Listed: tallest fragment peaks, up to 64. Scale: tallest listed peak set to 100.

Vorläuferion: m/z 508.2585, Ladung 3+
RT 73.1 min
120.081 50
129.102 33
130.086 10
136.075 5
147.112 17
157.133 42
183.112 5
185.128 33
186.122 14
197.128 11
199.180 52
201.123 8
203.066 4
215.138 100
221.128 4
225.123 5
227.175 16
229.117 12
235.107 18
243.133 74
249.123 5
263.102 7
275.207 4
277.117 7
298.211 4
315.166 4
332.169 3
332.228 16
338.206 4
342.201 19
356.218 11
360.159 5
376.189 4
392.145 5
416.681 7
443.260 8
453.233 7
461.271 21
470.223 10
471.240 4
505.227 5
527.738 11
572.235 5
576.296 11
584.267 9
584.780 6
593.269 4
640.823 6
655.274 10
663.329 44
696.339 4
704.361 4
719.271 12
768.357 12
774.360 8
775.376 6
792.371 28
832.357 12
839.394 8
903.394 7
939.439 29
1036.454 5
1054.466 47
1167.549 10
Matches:
* LELLDFESDEGKK [near certain]
Modifications: none; Theoretical neutral mass: 1521.7563 Da; Precursor error: -1.7 ppm; Share of listed intensity explained: 77%; Cleavages seen: 11 of 12; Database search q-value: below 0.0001; Organism: Saccharomyces cerevisiae; Neutral mass: 1521.754 Da; Residues whose order the peaks leave open: L1-E2
Annotated peaks:
mz,ion
147.112,y1
275.207,y2
332.228,y3
461.271,y4
576.296,y5
663.329,y6
332.169,y6++
792.371,y7
939.439,y8
470.223,y8++
1054.466,y9
527.738,y9++
1167.549,y10
640.823,y11++
243.133,b2
356.218,b3
129.102,y1-H2O
130.086,y1-NH3
443.260,y4-H2O
774.360,y7-H2O
1036.454,y9-H2O
696.339,y12-H2O++
225.123,b2-H2O
338.206,b3-H2O
215.138,a2
186.122,internal GK
199.180,internal LL-CO
201.123,internal LD-CO
203.066,internal SD
227.175,internal LL
229.117,internal LD
235.107,internal DF-CO
249.123,internal FE-CO
263.102,internal DF
277.117,internal FE
315.166,internal EGK
342.201,internal LLD
392.145,internal DFE
505.227,internal LDFE
120.081,imm F

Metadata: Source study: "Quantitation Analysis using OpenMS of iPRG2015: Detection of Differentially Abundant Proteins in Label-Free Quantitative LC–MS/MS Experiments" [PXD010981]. Sample organism: Saccharomyces cerevisiae. Conditions of this sample: strain: S288c (ATCC 204508); material: tryptic digest of whole cells with spiked-in protein digests; spike-in mixture: sample 1. Cleaved with trypsin. Instrument: Q Exactive; fragmentation: HCD.